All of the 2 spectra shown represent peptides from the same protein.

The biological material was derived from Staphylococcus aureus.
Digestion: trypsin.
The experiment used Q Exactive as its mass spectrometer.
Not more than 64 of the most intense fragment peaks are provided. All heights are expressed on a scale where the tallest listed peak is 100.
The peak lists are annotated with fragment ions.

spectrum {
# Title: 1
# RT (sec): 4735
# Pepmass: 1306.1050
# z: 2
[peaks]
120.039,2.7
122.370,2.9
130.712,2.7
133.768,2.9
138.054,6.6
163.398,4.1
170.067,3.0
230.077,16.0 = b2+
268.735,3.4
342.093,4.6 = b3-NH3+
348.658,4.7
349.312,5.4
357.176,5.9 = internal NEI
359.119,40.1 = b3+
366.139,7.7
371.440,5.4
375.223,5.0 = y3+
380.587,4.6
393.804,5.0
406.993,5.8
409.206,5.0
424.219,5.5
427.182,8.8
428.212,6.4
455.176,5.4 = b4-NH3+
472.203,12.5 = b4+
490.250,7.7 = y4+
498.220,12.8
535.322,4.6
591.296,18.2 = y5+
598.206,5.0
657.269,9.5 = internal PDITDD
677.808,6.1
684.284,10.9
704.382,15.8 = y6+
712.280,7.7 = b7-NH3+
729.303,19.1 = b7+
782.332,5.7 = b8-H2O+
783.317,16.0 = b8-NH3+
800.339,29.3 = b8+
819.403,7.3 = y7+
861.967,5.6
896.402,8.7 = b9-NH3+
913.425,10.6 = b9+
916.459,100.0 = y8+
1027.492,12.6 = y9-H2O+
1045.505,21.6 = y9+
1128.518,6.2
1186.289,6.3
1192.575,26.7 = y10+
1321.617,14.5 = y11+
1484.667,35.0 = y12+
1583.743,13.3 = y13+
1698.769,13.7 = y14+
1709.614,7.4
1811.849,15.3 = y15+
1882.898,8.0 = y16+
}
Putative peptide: DNEIEGAALDVYEFEPDITDDLK (99%)

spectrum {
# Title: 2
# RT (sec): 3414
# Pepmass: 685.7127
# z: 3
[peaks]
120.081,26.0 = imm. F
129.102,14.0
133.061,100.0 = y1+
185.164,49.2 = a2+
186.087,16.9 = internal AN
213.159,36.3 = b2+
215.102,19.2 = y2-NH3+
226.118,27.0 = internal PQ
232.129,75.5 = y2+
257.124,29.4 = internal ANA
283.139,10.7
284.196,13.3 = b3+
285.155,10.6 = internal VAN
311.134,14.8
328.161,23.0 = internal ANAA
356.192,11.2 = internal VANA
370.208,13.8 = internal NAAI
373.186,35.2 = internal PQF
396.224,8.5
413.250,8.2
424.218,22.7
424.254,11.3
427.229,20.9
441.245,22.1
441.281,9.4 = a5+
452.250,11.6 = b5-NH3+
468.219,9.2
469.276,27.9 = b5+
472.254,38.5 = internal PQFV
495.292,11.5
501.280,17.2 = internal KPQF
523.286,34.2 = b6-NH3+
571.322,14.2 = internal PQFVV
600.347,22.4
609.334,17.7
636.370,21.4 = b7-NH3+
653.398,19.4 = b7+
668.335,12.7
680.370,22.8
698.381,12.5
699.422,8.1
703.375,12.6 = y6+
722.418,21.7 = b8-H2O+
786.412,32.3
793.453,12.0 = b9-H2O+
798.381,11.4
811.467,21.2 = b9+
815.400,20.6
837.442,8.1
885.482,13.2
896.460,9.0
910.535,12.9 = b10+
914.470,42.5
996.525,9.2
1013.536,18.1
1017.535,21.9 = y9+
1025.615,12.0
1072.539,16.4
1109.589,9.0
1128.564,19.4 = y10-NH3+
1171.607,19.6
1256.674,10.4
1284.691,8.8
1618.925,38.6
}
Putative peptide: IVANAAISAVQGEKPQFVVN (99%)

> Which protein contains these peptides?
Putative 2-hydroxyacid dehydrogenase SAV2305 (SAV2305, Q99RW8).

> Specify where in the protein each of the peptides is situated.
DNEIEGAALDVYEFEPDITDDLK (251-273), IVANAAISAVQGEKPQFVVN (298-317).

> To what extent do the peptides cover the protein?
Coverage = 43/317 residues = 14%.